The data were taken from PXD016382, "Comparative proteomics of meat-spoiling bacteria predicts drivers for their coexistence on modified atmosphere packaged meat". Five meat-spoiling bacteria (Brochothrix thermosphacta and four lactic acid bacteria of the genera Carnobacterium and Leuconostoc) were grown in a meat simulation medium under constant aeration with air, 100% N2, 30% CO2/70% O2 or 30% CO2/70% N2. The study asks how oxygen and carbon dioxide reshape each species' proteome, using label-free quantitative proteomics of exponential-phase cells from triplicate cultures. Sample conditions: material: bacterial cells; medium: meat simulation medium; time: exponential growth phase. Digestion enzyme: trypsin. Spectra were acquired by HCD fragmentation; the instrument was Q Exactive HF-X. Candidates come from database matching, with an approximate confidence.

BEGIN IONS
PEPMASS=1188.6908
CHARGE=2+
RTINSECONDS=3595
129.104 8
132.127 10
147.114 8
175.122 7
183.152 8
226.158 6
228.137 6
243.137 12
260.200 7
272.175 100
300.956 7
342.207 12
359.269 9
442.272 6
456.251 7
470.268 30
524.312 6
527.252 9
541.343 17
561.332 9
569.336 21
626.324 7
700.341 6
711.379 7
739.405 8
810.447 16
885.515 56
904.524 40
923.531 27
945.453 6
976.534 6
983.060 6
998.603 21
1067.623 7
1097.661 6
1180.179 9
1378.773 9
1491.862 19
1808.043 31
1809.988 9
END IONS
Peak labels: 147.114 y1+ | 260.200 y2+ | 359.269 y3+ | 561.332 y5+ | 885.515 y8+ | 998.603 y9+ | 1097.661 y10+ | 1808.043 y16+ | 904.524 y16++ | 1067.623 y20++ | 243.137 b2+ | 342.207 b3+ | 470.268 b5+ | 569.336 b6+ | 1378.773 b13+ | 1491.862 b14+ | 129.104 y1-H2O+ | 442.272 a5+ | 541.343 a6+ | 1180.179 prec-NH3++ | 226.158 int. PK | 228.137 int. QV | 527.252 int. PNLSD | 626.324 int. PNLSDV | 711.379 int. PKDELQ
Suggested sequence: LEVAGVPKDELQVLPNLSDVIK (prob. 99%)
Elemental formula: C107H182N26O34 | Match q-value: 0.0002 | Protein's organism: Carnobacterium maltaromaticum